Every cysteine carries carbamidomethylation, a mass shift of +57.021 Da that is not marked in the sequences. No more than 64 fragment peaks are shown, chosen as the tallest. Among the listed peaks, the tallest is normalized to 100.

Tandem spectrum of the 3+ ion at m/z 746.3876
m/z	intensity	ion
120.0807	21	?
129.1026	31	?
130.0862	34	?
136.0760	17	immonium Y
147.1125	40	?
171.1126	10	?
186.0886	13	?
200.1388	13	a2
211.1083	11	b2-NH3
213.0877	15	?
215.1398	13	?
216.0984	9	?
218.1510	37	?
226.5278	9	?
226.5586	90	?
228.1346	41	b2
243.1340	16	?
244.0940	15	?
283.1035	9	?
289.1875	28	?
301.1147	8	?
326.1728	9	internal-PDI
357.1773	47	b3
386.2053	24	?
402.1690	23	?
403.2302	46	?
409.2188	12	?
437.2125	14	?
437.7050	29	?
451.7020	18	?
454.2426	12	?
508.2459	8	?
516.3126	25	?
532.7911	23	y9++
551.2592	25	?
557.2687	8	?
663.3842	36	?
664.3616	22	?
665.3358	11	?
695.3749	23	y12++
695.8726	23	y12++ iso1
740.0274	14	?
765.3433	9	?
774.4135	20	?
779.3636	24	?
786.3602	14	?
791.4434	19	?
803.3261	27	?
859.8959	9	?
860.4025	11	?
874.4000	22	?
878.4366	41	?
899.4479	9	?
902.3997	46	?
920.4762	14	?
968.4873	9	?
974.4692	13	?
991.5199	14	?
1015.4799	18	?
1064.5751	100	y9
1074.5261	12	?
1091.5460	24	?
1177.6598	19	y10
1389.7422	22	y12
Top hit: LNEIYTNPDIPSSYKDVIR
Chance of being right: 90%
Modified residues: none | Cleavages seen: 5 of 18 | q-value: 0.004 | From protein: ABC transporter substrate-binding protein (ENL60_01750, A0A7V4KD55) | Protein positions: 125-143 | Peptide ends: one end was not made by the enzyme | Order not shown by the fragments: L1-N2, I4-N7, P8-D9, P11-R19

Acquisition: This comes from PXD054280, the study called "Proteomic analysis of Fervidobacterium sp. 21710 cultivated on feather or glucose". Conditions of this sample: organism: Fervidobacterium sp; strain: DSM 21710; genome: CP126500. enzyme=trypsin. Analysis was carried out on Orbitrap Exploris 480.